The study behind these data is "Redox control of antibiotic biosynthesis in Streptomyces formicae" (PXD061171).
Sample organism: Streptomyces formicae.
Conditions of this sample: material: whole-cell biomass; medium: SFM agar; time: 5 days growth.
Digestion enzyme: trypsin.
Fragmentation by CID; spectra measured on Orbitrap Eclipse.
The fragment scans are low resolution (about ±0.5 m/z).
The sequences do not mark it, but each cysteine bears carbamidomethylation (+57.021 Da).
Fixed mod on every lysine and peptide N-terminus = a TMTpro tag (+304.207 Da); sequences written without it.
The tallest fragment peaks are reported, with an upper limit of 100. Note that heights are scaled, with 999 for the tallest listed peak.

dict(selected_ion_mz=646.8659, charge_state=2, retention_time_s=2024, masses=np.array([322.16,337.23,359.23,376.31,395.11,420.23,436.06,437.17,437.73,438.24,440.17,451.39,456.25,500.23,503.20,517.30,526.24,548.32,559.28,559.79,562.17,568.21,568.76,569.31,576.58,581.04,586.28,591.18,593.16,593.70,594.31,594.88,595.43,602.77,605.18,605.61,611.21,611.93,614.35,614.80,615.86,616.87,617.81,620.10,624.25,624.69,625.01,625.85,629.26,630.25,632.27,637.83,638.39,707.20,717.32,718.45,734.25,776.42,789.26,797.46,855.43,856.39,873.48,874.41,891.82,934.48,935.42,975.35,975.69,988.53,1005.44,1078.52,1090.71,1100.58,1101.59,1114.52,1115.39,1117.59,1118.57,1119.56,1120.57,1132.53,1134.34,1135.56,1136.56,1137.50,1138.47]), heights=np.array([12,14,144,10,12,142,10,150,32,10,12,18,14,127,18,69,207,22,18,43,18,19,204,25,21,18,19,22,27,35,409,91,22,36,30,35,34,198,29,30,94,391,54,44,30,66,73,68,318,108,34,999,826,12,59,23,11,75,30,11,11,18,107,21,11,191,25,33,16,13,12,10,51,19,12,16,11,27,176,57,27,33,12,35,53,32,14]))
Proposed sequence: DRTGAEALR, probability 0.99
Mods: only the fixed ones
Precursor mass error: +0.3 ppm
Intensity explained: 30%
Backbone bonds with an ion: 3 of 8
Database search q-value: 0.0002
From protein: Ribosome maturation factor RimM (rimM, A0A291QH77)
Position in protein: 68-76
Taxon: Streptomyces formicae
Observed mass: 1291.717 Da
Peak identities: 637.83 -> precursor-H2O++ | 934.48 -> b6 | 1118.57 -> b8 | 437.17 -> y8++ | 359.23 -> y3 | 420.23 -> b1 | 873.48 -> y8 | 1119.56 -> b8 iso1 | 935.42 -> b6 iso1 | 548.32 -> a2 | 874.41 -> y8 iso1